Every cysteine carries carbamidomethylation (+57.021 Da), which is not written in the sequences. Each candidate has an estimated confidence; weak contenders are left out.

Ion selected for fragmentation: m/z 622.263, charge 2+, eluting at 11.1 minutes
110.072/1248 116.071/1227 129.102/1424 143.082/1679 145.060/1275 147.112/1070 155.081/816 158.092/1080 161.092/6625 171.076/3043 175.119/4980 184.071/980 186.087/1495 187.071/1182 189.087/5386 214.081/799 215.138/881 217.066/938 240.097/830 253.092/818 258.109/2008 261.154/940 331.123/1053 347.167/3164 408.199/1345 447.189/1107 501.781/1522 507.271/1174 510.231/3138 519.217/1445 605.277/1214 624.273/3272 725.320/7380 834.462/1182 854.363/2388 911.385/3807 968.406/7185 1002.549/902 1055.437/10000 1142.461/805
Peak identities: y1 175.119 | y3 347.167 | y4 510.231 | y5 624.273 | y6 725.320 | y7 854.363 | y8 911.385 | y9 968.406 | y10 1055.437 | y11 1142.461 | b2 189.087 | y1-NH3 158.092 | y8-H2O(2+) 447.189 | y10-H2O(2+) 519.217 | b2-H2O 171.076 | b3-H2O 258.109 | a2 161.092 | int. SG 145.060 | int. GE 187.071 | int. SGGE 331.123
Candidate peptides:
#1 TSSGGETNYGDR [secure]
Calculated mass: 1242.5113 Da
Intensity explained: 76%
Protein match: Uncharacterized protein (A0A0F7STM7)
Residues whose order the peaks leave open: G10-D11

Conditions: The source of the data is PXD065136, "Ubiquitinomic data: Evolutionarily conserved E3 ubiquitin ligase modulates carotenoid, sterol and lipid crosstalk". The sample was taken from Phaffia rhodozyma. Conditions of this sample: strain: CBS 6938; material: cells; time: 12 h culture; extract: K-ε-GG ubiquitin remnant peptide enrichment. Cleaved with trypsin. Setup: Q Exactive HF-X, HCD.